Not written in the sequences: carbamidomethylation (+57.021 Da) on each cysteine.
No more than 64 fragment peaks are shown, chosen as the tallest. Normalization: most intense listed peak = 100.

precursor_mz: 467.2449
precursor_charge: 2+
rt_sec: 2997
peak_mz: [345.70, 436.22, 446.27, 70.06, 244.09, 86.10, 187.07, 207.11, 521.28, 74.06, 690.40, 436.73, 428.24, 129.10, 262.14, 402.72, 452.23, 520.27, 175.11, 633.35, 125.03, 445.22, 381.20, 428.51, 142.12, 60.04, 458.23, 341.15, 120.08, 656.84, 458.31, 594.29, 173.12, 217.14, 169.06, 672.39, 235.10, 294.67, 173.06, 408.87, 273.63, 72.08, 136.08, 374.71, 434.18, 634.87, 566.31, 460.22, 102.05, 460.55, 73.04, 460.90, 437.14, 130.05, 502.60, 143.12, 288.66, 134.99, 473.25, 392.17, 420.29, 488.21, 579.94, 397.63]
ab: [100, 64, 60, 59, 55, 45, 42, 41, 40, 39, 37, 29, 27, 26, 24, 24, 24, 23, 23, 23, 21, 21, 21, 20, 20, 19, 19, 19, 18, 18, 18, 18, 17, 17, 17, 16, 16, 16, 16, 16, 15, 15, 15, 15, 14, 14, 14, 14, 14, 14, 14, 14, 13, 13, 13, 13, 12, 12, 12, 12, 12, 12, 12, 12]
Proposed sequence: (fo)-TGGPFGTIR, 80%
Neutral mass: 932.475 Da
Interpreted peaks:
ion	m/z
y4	446.27
y6	690.40
y6++	345.70
y8++	402.72
b2	187.07
b3	244.09
b5	488.21
y5-NH3++	288.66
y6-H2O	672.39
b2-H2O	169.06
a1	102.05
a5	460.22
imm(P)	70.06
imm(T)	74.06
imm(L/I)	86.10

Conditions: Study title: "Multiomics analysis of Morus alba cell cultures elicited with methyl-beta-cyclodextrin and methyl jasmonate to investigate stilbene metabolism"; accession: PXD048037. In terms of species, the sample is from Morus alba. Morus alba cell suspension cultures were elicited with methyl-beta-cyclodextrin plus methyl jasmonate to study stilbene biosynthesis. Elicited and control cultures were sampled over a time course, and label-free proteomics was run at 24, 48 and 72 hours alongside RNA-seq used to reannotate the genome. The enzyme used for digestion was trypsin. Precursors were fragmented using CID; instrument: 6550 iFunnel Q-TOF LC/MS.